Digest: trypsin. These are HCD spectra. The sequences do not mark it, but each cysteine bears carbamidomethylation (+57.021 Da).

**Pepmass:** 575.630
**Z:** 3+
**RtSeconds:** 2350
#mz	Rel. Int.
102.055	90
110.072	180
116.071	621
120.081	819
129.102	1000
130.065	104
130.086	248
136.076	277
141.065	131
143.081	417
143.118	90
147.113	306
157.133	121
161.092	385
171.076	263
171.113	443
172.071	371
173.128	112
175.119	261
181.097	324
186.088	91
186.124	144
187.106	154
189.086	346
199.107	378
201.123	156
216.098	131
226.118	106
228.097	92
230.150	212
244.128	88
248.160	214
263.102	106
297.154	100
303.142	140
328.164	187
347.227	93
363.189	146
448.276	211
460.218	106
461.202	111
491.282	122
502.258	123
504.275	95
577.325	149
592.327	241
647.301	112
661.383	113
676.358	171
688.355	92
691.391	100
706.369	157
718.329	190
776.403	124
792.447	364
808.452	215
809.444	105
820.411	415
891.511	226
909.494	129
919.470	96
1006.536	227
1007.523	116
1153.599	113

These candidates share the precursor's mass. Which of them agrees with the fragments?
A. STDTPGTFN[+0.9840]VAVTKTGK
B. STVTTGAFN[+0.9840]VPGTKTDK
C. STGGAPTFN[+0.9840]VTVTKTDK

C, that is, STGGAPTFN[+0.9840]VTVTKTDK.

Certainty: 0.99
Marked peaks:
immonium F 120.081
y1-H2O+ 129.102
y1-NH3+ 130.086
y1+ 147.113
a2+ 161.092
b2-H2O+ 171.076
internal GGA 186.088
b2+ 189.086
internal TGG 216.098
internal GAP 226.118
b3-H2O+ 228.097
y2-H2O+ 244.128
y3+ 363.189
internal PTFN[+0.9840] 461.202
y4+ 491.282
y5+ 592.327
y12++ 676.358
y6+ 691.391
y7+ 792.447
y8+ 891.511
y9+ 1006.536
y10+ 1153.599